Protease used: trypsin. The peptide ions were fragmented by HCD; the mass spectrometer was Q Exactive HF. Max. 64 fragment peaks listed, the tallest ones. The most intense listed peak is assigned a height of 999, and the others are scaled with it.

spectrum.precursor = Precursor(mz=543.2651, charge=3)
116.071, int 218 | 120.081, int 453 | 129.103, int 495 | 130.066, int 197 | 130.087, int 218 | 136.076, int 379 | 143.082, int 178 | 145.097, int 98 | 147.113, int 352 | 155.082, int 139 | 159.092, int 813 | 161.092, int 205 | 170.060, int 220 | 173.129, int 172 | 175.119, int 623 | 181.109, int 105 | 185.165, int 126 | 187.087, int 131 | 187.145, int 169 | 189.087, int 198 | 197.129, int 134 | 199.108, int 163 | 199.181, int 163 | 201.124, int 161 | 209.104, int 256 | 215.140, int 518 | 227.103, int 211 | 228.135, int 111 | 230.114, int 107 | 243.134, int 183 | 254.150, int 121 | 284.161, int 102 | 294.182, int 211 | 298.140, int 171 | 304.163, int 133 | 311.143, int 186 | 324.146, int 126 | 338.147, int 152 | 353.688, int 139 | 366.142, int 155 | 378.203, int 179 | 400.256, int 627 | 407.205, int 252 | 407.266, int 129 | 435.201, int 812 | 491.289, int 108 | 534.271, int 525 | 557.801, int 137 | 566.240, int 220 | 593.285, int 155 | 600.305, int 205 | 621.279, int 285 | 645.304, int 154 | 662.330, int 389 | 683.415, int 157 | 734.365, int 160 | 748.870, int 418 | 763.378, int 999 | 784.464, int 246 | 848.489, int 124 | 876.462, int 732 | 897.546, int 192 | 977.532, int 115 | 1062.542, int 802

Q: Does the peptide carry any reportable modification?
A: No, there is none to report.

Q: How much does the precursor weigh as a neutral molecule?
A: Mass (neutral) 1626.773 Da, computed as (m/z − 1.00728) × 3.

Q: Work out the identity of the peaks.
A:
  763.378 y6
  159.092 imm W
  435.201 y3
  1062.542 y8
  876.462 y7
  175.119 y1
  534.271 y4
  748.870 y12++
  662.330 y5
  621.279 int(PEAHW)
  566.240 b5
  600.305 y9++
  298.140 int(PEA)
  734.365 int(PEAHWL)
  645.304 y5-NH3
  338.147 int(EAH)
  304.163 y2

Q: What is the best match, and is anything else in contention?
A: MPEAHWLTQVMER
Est. probability: 99%

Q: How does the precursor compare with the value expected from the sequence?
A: m/z (calc) = 543.2622; error = +5.4 ppm.

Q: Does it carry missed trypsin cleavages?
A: Zero.